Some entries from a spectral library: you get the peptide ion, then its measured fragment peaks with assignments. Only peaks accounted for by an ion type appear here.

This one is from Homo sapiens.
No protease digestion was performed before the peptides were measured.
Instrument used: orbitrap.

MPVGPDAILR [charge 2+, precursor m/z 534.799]
86.10|0.11 = Imm-L/I
104.05|0.31 = Imm-M
169.13|0.25 = internal-PV-CO
175.12|0.09 = y1
197.13|0.14 = internal-PV
201.11|0.09 = a2
229.10|0.10 = b2
254.15|0.06 = internal-PVG
310.16|0.02 = b3-H2O
328.17|0.20 = b3
342.70|0.04 = y6++
385.19|0.05 = b4
401.29|0.01 = y3
472.33|0.14 = y4
526.28|0.02 = precursor-NH3++
587.35|0.03 = y5
684.40|0.21 = y6
724.40|0.03 = y7-NH3
741.42|1.00 = y7
840.49|0.51 = y8
937.55|0.79 = y9
Confidence: very strong

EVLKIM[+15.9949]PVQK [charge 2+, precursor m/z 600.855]
84.04|0.05 = Imm-E-H2O
84.08|0.20 = Imm-K-NH3
86.10|0.26 = Imm-L/I
101.07|0.11 = Imm-Q
102.06|0.05 = a1
129.10|1.00 = y1-H2O
130.09|0.15 = y1-NH3
147.11|0.27 = y1
201.12|0.67 = a2
211.11|0.11 = b2-H2O
229.12|0.50 = b2
242.19|0.25 = internal-LK
257.16|0.12 = y2-H2O
258.15|0.22 = y2-NH3
261.13|0.04 = internal-IM[+15.9949]
275.17|0.16 = y2
325.19|0.08 = internal-PVQ
342.20|0.03 = b3
356.71|0.04 = b6-H2O++
457.25|0.05 = internal-IM[+15.9949]PV
470.29|0.03 = b4
471.29|0.44 = y4
536.33|0.05 = y9++
554.33|0.15 = y5-CH4SO
565.37|0.13 = b5-H2O
618.33|0.22 = y5
667.41|0.29 = y6-CH4SO
712.40|0.21 = b6-H2O
730.43|0.10 = b6
731.41|0.61 = y6
795.51|0.24 = y7-CH4SO
859.50|0.63 = y7
862.53|0.05 = b8-CH4SO
908.59|0.27 = y8-CH4SO
926.53|0.07 = b8
972.59|0.78 = y8
Confidence: very strong

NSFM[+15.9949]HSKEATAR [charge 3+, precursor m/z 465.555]
102.06|0.05 = Imm-E
110.07|0.27 = Imm-H
120.08|0.23 = Imm-F
174.09|0.31 = a2
175.12|0.22 = y1
202.08|0.16 = b2
207.11|0.12 = internal-SF-CO
225.10|0.06 = internal-HS
235.11|0.06 = internal-SF
246.16|0.08 = y2
285.10|0.05 = internal-M[+15.9949]H
347.20|0.27 = y3
418.24|0.69 = y4
529.27|0.10 = y5-H2O
547.28|0.76 = y5
675.38|0.23 = y6
744.41|0.05 = y7-H2O
762.41|0.59 = y7
881.46|0.32 = y8-H2O
899.47|1.00 = y8
982.51|0.45 = y9-CH4SO
1028.49|0.13 = y9-H2O
1046.51|0.63 = y9
1129.58|0.65 = y10-CH4SO
1175.58|0.07 = y10-H2O
1193.58|0.88 = y10
1216.61|0.71 = y11-CH4SO
1262.60|0.11 = y11-H2O
1280.61|0.99 = y11
Confidence: very strong

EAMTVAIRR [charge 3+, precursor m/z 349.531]
74.06|0.07 = Imm-T
84.04|0.14 = Imm-E-H2O
86.10|0.17 = Imm-L/I
102.06|0.09 = a1
104.05|0.54 = Imm-M
112.09|0.05 = Imm-R-NH3
173.09|0.08 = a2
173.13|0.19 = internal-TV-CO
175.12|0.22 = y1
183.08|0.11 = b2-H2O
201.09|0.02 = b2
201.12|0.06 = internal-TV
205.10|0.04 = internal-MT-CO
215.08|0.02 = internal-MT-H2O
233.10|0.06 = internal-MT
314.11|0.04 = b3-H2O
427.28|0.02 = y3-NH3
450.26|0.02 = y8-H2O++
498.32|0.18 = y4-NH3
515.34|0.34 = y4
597.38|0.05 = y5-NH3
614.40|0.51 = y5
828.49|0.23 = y7-H2O
846.50|1.00 = y7
917.53|0.12 = y8
Confidence: very strong